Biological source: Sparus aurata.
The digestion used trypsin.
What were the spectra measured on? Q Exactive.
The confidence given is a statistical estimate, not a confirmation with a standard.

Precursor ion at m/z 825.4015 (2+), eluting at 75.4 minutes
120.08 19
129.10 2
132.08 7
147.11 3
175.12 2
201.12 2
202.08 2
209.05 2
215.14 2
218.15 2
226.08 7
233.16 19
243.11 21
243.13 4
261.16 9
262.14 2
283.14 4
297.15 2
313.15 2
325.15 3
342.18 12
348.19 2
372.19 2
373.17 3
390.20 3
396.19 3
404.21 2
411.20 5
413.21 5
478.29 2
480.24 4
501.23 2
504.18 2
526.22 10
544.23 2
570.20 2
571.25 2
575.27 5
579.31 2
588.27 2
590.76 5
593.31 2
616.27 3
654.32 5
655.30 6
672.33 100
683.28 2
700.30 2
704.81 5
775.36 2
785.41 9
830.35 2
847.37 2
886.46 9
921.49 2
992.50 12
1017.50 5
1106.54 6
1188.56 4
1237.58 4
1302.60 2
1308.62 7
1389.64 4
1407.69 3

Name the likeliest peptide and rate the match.
FLSNGNMTIPGQQDK
Assignment confidence: secure, 99%

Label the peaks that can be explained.
y6 = 672.33, a2 = 233.16, F immonium = 120.08, int(PGQQD) = 526.22, y7 = 785.41, y8 = 886.46, b2 = 261.16, y6-NH3 = 655.30, y5 = 575.27, y9 = 1017.50, int(PGQQ) = 411.20, y6-H2O = 654.32, y13 = 1389.64, int(PGQ) = 283.14, y11 = 1188.56, y3 = 390.20, y1 = 147.11, y3-NH3 = 373.17, b6-NH3 = 616.27, y3-H2O = 372.19, b8-H2O = 847.37, int(TI) = 215.14, y1-H2O = 129.10, int(SN) = 202.08, y2 = 262.14, y4-NH3 = 501.23, y12 = 1302.60, b3 = 348.19, int(LS) = 201.12